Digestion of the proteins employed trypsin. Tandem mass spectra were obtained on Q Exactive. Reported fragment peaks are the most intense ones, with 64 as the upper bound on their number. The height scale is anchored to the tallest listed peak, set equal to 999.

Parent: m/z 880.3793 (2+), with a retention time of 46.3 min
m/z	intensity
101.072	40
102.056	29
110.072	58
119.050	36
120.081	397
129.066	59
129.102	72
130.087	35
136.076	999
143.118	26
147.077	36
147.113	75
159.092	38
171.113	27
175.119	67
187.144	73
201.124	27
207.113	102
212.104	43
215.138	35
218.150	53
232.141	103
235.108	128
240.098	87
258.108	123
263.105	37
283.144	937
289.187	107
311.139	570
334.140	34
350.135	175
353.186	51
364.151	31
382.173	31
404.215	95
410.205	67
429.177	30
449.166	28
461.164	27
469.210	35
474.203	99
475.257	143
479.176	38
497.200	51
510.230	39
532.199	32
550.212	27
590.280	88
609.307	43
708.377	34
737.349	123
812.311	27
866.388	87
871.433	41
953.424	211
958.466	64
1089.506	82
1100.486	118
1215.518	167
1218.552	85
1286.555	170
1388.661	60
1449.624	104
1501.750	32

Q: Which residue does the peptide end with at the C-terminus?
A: That is lysine (K).

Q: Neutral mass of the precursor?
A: Subtract 1.00728 from the m/z and multiply the result by 2: 1758.744 Da.

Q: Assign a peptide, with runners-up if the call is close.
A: YFYADFSEFDADAAK
ID confidence: 0.99
Could also be: nothing close

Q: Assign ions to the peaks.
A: [(147.11, "y1+ +K"), (218.15, "y2+ +A"), (289.19, "y3+ +A"), (404.22, "y4+ +D"), (475.26, "y5+ +A"), (590.28, "y6+ +D"), (737.35, "y7+ +F"), (866.39, "y8+ +E"), (953.42, "y9+ +S"), (1100.49, "y10+ +F"), (1215.52, "y11+ +D"), (1286.56, "y12+ +A"), (1449.62, "y13+ +Y"), (311.14, "b2+ +YF"), (474.20, "b3+ +Y"), (129.10, "y1-H2O+"), (130.09, "y1-NH3+"), (201.12, "y2-NH3+"), (283.14, "a2+"), (207.11, "internal YA-CO"), (235.11, "internal YA"), (258.11, "internal ADA"), (263.11, "internal DF"), (334.14, "internal ADF"), (350.14, "internal YAD"), (364.15, "internal FSE"), (449.17, "internal FDAD"), (479.18, "internal DFSE"), (497.20, "internal FYAD"), (102.06, "immonium E"), (120.08, "immonium F"), (136.08, "immonium Y")]